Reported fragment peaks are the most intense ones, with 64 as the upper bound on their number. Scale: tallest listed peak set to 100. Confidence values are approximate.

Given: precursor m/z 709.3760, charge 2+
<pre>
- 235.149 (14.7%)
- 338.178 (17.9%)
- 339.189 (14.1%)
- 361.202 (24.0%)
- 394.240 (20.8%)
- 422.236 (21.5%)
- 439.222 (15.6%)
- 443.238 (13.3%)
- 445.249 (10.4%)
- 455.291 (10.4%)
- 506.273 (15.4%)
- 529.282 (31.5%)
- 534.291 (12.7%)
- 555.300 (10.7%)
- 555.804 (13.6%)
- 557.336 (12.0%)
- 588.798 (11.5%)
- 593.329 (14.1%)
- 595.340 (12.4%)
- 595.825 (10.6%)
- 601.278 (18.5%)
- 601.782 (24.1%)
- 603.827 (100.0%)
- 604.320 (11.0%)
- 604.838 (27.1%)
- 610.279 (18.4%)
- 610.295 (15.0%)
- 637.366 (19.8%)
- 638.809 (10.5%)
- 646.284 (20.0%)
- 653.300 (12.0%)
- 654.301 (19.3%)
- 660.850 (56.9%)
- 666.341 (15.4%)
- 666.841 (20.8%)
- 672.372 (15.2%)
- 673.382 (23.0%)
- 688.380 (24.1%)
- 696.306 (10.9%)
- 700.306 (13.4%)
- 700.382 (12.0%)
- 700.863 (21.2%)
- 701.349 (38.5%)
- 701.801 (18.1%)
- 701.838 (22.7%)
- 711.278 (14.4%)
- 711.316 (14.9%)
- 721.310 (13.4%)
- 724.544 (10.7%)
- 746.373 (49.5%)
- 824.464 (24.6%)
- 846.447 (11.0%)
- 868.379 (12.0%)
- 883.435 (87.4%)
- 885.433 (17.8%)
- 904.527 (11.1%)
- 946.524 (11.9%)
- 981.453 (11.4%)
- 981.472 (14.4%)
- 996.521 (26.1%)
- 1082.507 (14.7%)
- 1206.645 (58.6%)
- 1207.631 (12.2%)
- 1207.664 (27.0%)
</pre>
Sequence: PNPLLHAWQVDK
Posterior probability: 99%
Other possibilities: -
Share of listed intensity explained: 40%
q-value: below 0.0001
Order not shown by the fragments: A7-Q9, V10-K12
Annotated peaks:
y3	361.202
a4	394.240
b4	422.236
b9^2	529.282
y9^2	555.300
y9^2 isotope	555.804
y10^2	603.827
y11^2	660.850
b6	672.372
precursor-NH3^2	700.863
y6	746.373
y7	883.435
y8	996.521
y10	1206.645

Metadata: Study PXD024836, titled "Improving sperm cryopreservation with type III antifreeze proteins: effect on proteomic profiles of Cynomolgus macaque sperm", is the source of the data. Recorded for this sample: organism: Macaca fascicularis; material: sperm. Digestion protease: trypsin. The data come from timsTOF Pro.